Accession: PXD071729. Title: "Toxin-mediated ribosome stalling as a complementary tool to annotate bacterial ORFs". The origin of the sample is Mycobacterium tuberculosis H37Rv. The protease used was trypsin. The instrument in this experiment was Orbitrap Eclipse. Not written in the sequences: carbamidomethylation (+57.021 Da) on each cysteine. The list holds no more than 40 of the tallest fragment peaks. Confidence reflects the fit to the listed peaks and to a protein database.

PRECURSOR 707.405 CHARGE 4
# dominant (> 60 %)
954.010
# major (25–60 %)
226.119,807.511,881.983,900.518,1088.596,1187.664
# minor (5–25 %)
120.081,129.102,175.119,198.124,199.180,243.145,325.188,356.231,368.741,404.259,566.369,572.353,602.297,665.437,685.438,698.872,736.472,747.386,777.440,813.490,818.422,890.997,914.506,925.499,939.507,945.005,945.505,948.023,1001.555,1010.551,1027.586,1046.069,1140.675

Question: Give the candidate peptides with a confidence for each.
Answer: NKIPIVAAIGSPVRPEGNAEQLNAVLR (prob. 99%)

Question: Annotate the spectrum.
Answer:
| m/z | ion |
|---|---|
| 175.119 | y1 |
| 226.119 | b2-NH3 |
| 243.145 | b2 |
| 356.231 | b3 |
| 368.741 | b7^2 |
| 404.259 | b8^2 |
| 566.369 | b5 |
| 572.353 | y5 |
| 665.437 | b6 |
| 685.438 | y6 |
| 736.472 | b7 |
| 807.511 | b8 |
| 813.490 | y7 |
| 881.983 | y16^2 |
| 925.499 | y17^2 |
| 945.005 | y18-H2O^2 |
| 945.505 | y18-NH3^2 |
| 954.010 | y18^2 |
| 1001.555 | y19-H2O^2 |
| 1010.551 | y19^2 |
| 1046.069 | y20^2 |
| 1187.664 | y23^2 |